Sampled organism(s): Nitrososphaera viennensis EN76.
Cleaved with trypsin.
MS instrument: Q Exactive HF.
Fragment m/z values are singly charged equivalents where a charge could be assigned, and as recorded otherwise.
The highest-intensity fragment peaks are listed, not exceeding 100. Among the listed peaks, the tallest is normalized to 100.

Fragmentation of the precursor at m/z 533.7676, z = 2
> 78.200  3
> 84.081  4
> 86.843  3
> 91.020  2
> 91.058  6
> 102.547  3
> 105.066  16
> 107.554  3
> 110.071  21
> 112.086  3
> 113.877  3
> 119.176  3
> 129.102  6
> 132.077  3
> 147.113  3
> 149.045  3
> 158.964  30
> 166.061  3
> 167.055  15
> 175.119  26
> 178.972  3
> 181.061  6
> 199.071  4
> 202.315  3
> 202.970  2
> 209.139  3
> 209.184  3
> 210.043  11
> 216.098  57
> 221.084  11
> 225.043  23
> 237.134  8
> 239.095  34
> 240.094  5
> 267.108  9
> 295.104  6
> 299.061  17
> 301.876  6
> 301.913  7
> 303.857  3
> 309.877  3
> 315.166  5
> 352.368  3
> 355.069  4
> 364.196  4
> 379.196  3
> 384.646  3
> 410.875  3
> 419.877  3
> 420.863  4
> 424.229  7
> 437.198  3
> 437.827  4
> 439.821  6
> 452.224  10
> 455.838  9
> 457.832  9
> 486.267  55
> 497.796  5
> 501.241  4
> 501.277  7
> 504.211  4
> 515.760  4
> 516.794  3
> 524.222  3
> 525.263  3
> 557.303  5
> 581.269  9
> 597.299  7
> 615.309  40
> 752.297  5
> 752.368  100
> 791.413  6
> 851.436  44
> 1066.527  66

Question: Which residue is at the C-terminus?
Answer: R, that is, arginine.

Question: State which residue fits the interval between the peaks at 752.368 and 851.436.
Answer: That is a gap of 99.068, so it matches valine (V) (residue mass 99.068).

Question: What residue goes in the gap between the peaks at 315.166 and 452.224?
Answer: Here the gap is 137.058, a match for histidine (H) with its residue mass of 137.059.

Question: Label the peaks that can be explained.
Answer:
m/z 175.119: y1 +R
m/z 486.267: y4 +PVD
m/z 615.309: y5 +E
m/z 752.368: y6 +H
m/z 851.436: y7 +V
m/z 216.098: b2 +SQ
m/z 315.166: b3 +V
m/z 452.224: b4 +H
m/z 581.269: b5 +E
m/z 597.299: y5-H2O
m/z 199.071: b2-NH3
m/z 424.229: a4
m/z 1066.527: precursor
m/z 209.139: internal VH-CO
m/z 237.134: internal VH
m/z 267.108: internal HE
m/z 110.071: Imm-H
m/z 112.086: Imm-R-NH3

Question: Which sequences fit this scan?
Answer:
  SQVHEPVDR (99%)

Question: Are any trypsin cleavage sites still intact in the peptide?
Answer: Missed sites: 0.

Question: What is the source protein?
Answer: Transcription initiation factor IIB (tfb1, A0A060HC45), residues 110 to 118.

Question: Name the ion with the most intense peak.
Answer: m/z: 752.368 | Ion: y6 | Description: the last 6 residues (HEPVDR), charge 1+